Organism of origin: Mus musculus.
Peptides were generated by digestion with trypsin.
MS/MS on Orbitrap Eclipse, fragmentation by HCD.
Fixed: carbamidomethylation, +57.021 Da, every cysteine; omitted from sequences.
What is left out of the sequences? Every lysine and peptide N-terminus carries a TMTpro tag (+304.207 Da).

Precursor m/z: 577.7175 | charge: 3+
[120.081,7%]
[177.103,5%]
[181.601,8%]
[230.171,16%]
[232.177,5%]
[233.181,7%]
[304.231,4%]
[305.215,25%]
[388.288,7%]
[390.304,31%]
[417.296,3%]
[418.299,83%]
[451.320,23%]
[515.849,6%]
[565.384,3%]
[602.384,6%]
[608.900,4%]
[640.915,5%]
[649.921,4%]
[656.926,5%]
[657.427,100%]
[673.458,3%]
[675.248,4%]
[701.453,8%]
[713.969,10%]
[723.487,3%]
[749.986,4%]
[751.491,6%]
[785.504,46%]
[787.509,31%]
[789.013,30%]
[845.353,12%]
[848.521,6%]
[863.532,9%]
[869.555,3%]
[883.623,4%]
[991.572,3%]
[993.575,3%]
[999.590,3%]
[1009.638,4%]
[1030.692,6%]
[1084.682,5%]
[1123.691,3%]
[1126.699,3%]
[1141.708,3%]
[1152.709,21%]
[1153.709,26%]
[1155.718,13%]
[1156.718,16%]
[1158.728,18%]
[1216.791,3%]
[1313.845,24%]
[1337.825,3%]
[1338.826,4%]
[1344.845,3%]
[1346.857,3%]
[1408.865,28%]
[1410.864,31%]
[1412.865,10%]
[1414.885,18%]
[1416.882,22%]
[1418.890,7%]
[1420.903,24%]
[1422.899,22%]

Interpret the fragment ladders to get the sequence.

Precursor neutral mass is 1730.131 Da (m/z 577.7175, charge state 3+).

The y ladder begins at 19.018 (water plus a proton) and is read from the C-terminus:
y1 451.320: +432.302 = K(+304.21)
y2 883.623: +432.303 = K(+304.21)
y3 1030.692: +147.069 = F
y 1216.791: +186.099 = a gap (could be W, or S + V, in either order)
y 1313.845: +97.054 = P
The gap from the last y ion to the whole peptide (MH+) is 417.29, which corresponds to L/I with the terminal +304.21

Series: b; read from: N-terminus; start: a proton (1.007):
b1 418.299: +417.292 = L/I with the terminal +304.21
b3 602.384: +184.085 = a gap (could be P + S, in either order)
b4 701.453: +99.069 = V
b5 848.521: +147.068 = F
What is left from the last b ion to MH+ less water: 864.61 = maybe K(+304.21) + K(+304.21)

b 602.384 plus y 1216.791 differs from the neutral mass plus two protons by 87.03 = S

The peptide that matches is LPSVFKK, with a calculated mass of 1730.128 Da. The steps do not tell L from I, so the letters chosen there are not shown by the ladders.

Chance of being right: 98%
Peak annotations: immonium F = 120.081, tag ion = 305.215, a1 = 390.304, b1 = 418.299, y1 = 451.320, y3++ = 515.849, y4++ = 565.384, b3 = 602.384, y5++ = 608.900, b6++ = 640.915, y6++ = 657.427, a4 = 673.458, b4 = 701.453, b5 = 848.521, int PSVFK = 863.532, y2 = 883.623, y3 = 1030.692, y5 = 1216.791, y6 = 1313.845